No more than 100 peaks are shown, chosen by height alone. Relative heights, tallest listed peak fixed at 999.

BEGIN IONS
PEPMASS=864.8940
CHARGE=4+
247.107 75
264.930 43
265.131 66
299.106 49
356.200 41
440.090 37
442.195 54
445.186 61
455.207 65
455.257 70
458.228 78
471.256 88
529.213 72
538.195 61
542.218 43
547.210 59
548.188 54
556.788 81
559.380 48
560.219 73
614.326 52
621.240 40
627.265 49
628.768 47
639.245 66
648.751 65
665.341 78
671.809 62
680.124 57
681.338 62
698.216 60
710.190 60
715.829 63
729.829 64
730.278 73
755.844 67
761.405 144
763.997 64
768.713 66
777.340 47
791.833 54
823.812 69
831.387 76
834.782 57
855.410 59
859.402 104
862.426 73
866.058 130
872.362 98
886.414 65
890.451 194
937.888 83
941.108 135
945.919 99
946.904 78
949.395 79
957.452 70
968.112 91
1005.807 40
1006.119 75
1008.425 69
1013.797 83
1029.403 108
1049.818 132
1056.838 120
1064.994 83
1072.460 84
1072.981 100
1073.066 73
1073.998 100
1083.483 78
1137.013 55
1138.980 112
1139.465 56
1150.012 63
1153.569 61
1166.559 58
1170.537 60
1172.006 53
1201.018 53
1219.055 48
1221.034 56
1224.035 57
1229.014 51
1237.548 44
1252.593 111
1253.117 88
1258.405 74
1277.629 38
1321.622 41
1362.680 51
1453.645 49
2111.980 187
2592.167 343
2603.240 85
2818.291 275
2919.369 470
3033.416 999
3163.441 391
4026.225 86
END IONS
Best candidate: EYMNTSEVSSGKPVSSHC[+57.0215]DSPSSIEDSLDLAK
Match confidence: about even, 60%
Close rivals: none in contention
Annotation: y29 3033.416 | y28 2919.369 | y27 2818.291 | y8 890.451 | y7 761.405 | b5 639.245 | y13++ 681.338 | b4 538.195 | b5-H2O 621.240

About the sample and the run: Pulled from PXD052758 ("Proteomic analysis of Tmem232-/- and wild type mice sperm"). Sample source (organism): Mus musculus. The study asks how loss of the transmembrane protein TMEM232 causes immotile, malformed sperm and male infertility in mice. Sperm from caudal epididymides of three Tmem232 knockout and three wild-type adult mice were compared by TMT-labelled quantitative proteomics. Sample details: material: sperm from caudal epididymis; time: 8 weeks old; multiplexed genotypes: Tmem232 knockout and wild type. Digest: trypsin. Acquisition instrument: timsTOF Pro. Multiply charged fragments may be listed at their singly charged m/z, since the data were charge-deconvoluted.